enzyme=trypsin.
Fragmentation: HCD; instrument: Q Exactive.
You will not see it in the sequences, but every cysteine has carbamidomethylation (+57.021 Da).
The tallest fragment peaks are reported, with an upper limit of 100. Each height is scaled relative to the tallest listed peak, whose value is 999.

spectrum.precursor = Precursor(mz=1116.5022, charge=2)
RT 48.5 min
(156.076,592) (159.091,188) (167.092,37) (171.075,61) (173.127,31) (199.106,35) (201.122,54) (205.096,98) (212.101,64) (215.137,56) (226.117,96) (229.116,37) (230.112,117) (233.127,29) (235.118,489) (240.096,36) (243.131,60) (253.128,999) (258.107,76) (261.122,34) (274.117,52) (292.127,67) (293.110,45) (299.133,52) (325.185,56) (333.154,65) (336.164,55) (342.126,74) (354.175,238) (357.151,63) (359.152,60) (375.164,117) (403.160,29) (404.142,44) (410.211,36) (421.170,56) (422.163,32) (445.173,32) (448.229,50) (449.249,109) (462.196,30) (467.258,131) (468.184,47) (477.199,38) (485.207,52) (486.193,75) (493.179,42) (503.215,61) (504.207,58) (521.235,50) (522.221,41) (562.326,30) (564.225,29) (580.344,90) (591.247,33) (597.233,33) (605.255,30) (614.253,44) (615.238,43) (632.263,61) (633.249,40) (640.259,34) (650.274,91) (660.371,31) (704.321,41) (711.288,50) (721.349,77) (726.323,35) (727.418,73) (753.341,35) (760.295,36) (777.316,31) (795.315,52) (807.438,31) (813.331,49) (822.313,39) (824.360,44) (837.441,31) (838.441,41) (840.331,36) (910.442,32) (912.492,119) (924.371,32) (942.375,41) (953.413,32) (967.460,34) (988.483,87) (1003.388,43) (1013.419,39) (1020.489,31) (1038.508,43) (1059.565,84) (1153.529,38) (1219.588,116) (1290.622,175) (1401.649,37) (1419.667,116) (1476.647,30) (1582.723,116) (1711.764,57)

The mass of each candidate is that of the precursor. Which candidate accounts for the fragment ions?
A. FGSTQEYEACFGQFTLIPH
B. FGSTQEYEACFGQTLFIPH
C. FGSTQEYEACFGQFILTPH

(C)
Number of matched b and y ions: 18 for A, 17 for B and 20 for C.

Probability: 0.99
Fragment annotation: 156.076 y1, 253.128 y2, 354.175 y3, 467.258 y4, 580.344 y5, 727.418 y6, 912.492 y8, 1059.565 y9, 1219.588 y10, 1290.622 y11, 1419.667 y12, 1582.723 y13, 1711.764 y14, 205.096 b2, 292.127 b3, 521.235 b5, 650.274 b6, 813.331 b7, 942.375 b8, 1013.419 b9, 235.118 y2-H2O, 336.164 y3-H2O, 449.249 y4-H2O, 562.326 y5-H2O, 838.441 y7-NH3, 1401.649 y12-H2O, 274.117 b3-H2O, 375.164 b4-H2O, 503.215 b5-H2O, 504.207 b5-NH3, 632.263 b6-H2O, 633.249 b6-NH3, 795.315 b7-H2O, 924.371 b8-H2O, 199.106 internal TP, 212.101 internal TQ-H2O, 215.137 internal LT, 230.112 internal TQ, 240.096 internal QE-H2O, 258.107 internal QE, 293.110 internal EY, 333.154 internal FGQ, 359.152 internal TQE, 403.160 internal QEY-H2O, 421.170 internal QEY